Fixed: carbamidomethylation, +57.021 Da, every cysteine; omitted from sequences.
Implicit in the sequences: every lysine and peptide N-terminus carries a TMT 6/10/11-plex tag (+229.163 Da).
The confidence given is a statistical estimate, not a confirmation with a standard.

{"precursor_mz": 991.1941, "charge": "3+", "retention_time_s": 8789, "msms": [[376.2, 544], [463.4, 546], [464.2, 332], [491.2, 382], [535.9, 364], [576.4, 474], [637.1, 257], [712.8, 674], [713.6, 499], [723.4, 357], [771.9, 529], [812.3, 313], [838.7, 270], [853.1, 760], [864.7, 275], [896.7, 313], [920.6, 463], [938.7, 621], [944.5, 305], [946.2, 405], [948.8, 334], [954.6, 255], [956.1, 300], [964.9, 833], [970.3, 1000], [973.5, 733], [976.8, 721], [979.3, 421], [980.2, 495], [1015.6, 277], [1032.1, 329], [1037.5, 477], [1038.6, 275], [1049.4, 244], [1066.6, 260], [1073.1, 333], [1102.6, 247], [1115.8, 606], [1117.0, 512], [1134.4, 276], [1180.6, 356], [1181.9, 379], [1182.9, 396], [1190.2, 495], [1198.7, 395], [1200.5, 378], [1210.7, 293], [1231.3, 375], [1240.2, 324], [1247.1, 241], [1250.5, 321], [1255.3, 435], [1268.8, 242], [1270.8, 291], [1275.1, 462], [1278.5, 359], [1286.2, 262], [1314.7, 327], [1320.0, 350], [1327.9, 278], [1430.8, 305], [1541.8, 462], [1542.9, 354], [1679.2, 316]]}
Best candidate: IPLQMEELSTAVYSNDDLFISK (prob. 99%)
Formula: C128[13C]8H217N27[15N]2O42S | Precursor error: -2.1 ppm | Explained intensity: 25% | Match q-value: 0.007
Labelled peaks:
376.2: y1
463.4: y2
576.4: y3
723.4: y4
1066.6: y7
1180.6: y8
1430.8: y10
1270.8: b9
1541.8: b12
771.9: b12++
853.1: b13++
896.7: b14++
1198.7: b19++
1255.3: b20++
1542.9: b12 iso1

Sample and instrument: The sample material stems from Homo sapiens. The study used BioID2 proximity labeling in intact cells to find proteins that selectively interact with the GTP-bound (active) form of Gαi1. Biotinylated proteins from cells expressing BioID2-tagged Gαi1 constructs, including a constitutively active mutant, were compared by TMT 10-plex quantitative proteomics. All conditions are multiplexed in one pooled, fractionated sample. Cleaved with trypsin. MS/MS on Orbitrap Fusion, fragmentation by CID. Expect fragment mass errors of up to 0.5 m/z.